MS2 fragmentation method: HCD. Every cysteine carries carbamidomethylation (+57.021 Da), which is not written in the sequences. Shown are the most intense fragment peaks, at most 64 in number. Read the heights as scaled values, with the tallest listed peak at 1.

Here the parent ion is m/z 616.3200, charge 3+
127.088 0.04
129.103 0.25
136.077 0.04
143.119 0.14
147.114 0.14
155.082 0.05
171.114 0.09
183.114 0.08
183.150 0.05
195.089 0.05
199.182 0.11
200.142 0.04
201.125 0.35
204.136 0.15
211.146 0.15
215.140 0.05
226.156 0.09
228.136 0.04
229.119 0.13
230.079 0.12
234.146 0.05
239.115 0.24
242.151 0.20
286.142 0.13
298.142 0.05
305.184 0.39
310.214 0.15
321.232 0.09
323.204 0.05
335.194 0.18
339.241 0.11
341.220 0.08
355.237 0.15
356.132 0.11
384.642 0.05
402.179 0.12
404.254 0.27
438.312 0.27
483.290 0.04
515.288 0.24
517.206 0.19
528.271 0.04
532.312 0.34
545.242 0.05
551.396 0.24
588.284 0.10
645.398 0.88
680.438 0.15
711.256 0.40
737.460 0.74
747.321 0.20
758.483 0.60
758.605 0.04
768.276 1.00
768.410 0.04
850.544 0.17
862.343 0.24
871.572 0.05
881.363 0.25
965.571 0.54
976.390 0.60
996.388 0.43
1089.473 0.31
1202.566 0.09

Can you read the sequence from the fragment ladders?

The precursor appears at m/z 616.3200 with charge 3+; its neutral mass is 1845.938 Da.

The y ladder begins at 19.018 (water plus a proton) and is read from the C-terminus:
y1 147.114: +128.096 = K
y2 204.136: +57.022 = G
y3 305.184: +101.048 = T
y4 404.254: +99.070 = V
y5 532.312: +128.058 = Q
y6 645.398: +113.086 = L/I
y7 758.483: +113.085 = L/I
y8 871.572: +113.089 = L/I
Between the last y ion and the whole peptide (MH+): 975.37 = unidentified residues

b series read N-terminus first; origin at a proton (1.007):
b2 239.115: +238.108 = a gap that may be H + T (this step gives no order)
b3 402.179: +163.064 = Y
b4 517.206: +115.027 = D
b6 747.321: +230.115 = a gap that may be M + V (this step gives no order)
b7 862.343: +115.022 = D
b8 976.390: +114.047 = N
b9 1089.473: +113.083 = L/I
b10 1202.566: +113.093 = L/I

Result: <238.108>YD<230.115>DNLLLQVTGK, incomplete where a mass is shown. Each L may be isoleucine.

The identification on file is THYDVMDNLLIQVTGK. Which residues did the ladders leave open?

TH weighs 238.107, for the gap of 238.108.
VM weighs 230.109, for the gap of 230.115.
The peptide's calculated mass is 1845.929 Da.

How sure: confident
Fragment matches:
- 129.10: y1-H2O
- 136.08: Y immonium
- 147.11: y1
- 183.11: int VT-H2O
- 200.14: int NL-CO
- 201.13: int VT
- 204.14: y2
- 228.14: int NL
- 230.08: int DN
- 239.12: b2
- 242.15: int IQ
- 305.18: y3
- 323.20: y6 2+
- 341.22: int NLL
- 355.24: int LIQ
- 402.18: b3
- 404.25: y4
- 515.29: y5-NH3
- 517.21: b4
- 532.31: y5
- 545.24: b9 2+
- 645.40: y6
- 747.32: b6
- 758.48: y7
- 862.34: b7
- 871.57: y8
- 976.39: b8
- 1089.47: b9
- 1202.57: b10